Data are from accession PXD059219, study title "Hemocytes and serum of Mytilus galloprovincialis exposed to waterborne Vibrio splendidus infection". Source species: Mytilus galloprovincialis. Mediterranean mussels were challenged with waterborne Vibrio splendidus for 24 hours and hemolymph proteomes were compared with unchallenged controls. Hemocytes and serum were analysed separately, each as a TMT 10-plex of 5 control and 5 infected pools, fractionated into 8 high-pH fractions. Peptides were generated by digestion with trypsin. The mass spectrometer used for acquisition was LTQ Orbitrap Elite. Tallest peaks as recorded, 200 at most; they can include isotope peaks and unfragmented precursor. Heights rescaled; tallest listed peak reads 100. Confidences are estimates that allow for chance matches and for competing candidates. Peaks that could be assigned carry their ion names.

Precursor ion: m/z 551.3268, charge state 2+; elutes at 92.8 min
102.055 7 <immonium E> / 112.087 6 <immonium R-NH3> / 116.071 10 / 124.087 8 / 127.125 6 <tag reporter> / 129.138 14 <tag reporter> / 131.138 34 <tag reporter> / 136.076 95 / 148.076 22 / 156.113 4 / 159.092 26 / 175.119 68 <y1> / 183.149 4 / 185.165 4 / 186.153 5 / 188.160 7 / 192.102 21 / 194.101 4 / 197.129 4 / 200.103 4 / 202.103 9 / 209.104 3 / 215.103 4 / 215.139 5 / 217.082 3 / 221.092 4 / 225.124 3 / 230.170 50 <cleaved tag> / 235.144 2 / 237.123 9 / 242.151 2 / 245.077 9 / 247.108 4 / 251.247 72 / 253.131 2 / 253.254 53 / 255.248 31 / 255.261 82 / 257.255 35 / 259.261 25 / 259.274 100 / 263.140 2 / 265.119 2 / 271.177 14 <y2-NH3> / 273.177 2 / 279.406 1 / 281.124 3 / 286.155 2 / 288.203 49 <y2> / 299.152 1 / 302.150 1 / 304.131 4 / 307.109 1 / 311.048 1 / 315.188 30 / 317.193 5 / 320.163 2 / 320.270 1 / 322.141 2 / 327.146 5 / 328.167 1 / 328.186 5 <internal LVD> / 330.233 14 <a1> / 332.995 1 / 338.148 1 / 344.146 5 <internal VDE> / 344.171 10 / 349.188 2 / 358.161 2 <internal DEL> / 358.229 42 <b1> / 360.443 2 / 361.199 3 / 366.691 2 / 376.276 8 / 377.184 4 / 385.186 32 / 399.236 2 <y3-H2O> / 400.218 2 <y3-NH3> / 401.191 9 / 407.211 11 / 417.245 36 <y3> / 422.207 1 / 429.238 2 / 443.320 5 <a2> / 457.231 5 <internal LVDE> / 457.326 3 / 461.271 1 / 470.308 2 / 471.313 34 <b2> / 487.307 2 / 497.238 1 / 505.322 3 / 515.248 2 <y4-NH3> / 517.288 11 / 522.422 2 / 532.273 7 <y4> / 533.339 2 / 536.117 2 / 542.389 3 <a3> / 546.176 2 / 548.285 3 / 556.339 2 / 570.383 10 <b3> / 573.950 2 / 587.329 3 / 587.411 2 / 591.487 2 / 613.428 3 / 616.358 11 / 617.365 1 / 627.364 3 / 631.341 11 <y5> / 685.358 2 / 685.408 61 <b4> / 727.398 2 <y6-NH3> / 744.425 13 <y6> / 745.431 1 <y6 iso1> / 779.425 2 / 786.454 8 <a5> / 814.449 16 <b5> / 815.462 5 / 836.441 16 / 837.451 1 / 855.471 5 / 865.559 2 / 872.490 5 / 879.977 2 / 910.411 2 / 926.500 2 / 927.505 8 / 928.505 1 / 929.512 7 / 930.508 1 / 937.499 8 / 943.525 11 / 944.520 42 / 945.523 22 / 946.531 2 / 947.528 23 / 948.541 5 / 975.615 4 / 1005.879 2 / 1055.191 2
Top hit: (+229.16)-QLVDELR
Probability correct: 0.99
Alternatives: none in contention
Modified residues: a TMT 6/10/11-plex tag on the N-terminus
Chemical formula: C45[13C]4H85N12[15N]O15
Mass error: -0.2 ppm
Explained intensity: 33%
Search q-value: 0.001
Taxon: Mytilus galloprovincialis
Neutral mass: 1100.639 Da
Order not shown by the fragments: none